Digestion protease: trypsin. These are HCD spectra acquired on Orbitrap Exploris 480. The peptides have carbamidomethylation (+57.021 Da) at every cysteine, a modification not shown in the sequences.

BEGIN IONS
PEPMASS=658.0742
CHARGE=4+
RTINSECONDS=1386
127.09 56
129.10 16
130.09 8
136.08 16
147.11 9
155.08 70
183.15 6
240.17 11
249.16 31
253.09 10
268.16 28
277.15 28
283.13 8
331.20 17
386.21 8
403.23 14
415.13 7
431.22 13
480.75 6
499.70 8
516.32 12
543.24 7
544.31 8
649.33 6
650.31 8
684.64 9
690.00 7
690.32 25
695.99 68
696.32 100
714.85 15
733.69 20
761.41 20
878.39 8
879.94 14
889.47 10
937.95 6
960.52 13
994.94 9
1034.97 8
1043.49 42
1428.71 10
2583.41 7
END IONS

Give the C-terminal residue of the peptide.
Residue: lysine (K).

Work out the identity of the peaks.
y1 +K 147.11, y3 +PS 331.20, y7 761.41, y8 +Q 889.47, y9 +A 960.52, y13 1428.71, y13^2 714.85, y16^2 +SKD 879.94, y18^2 +DD 994.94, y19^2 +P 1043.49, y19^3 695.99, y20^3 +L 733.69, b2 +GP 155.08, b3 +L 268.16, b4 +Y 431.22, b5 +L 544.31, y1-18 129.10, y1-17 130.09, y19-17^2 1034.97, a2 127.09, a3 240.17, a4 403.23, a5 516.32, int. LY-28 249.16, int. LY 277.15, int. PDDSK 543.24, imm(Y) 136.08, y19^3 13C 696.32

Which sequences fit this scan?
GPLYLPDDSKDPNEQAQSSQKPSK
Assignment confidence: 0.99

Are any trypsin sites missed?
Missed cleavage count: 1; located after K10.